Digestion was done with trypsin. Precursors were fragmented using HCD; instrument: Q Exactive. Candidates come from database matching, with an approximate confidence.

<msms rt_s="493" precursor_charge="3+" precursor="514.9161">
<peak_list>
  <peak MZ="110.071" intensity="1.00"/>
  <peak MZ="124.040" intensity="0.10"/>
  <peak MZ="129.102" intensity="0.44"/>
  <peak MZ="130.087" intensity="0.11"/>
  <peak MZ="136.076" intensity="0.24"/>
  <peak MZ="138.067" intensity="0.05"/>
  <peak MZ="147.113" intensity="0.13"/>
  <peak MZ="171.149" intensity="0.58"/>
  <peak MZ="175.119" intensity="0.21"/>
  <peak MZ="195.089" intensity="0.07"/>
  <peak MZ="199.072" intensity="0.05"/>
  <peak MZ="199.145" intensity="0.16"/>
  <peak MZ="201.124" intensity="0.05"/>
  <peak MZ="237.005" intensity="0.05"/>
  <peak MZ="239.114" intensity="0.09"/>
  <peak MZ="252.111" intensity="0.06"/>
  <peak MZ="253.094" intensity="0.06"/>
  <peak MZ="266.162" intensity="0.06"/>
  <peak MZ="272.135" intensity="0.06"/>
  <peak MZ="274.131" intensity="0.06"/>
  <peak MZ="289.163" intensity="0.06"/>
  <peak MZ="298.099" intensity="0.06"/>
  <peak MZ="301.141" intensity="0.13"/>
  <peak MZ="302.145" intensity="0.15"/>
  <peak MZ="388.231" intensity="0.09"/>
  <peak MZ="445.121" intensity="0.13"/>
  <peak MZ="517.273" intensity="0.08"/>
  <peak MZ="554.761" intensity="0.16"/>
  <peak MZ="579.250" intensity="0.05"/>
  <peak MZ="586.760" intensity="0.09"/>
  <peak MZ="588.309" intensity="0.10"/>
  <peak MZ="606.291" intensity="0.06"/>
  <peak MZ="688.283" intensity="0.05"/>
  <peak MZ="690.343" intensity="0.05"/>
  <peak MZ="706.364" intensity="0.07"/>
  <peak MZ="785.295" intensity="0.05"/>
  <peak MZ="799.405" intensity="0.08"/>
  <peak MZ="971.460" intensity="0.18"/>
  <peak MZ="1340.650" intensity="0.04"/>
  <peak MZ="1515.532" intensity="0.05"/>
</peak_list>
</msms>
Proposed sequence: VVATHGDM[+15.9949]QAEVNR
Probability: 0.99
Not ruled out: n/a
Molecular formula: C62H103N21O23S | Share of listed intensity explained: 56% | Cleavages seen: 7 of 13 | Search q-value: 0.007 | Measured neutral mass: 1541.726 Da
Marked peaks:
110.071  Imm-H
171.149  a2
175.119  y1
195.089  int HG
199.145  b2
239.114  int TH
272.135  y2-NH3
289.163  y2
388.231  y3
517.273  y4
554.761  y10-CH4SO 2+
586.760  y10 2+
588.309  y5
799.405  y7-CH4SO
971.460  y9-CH4SO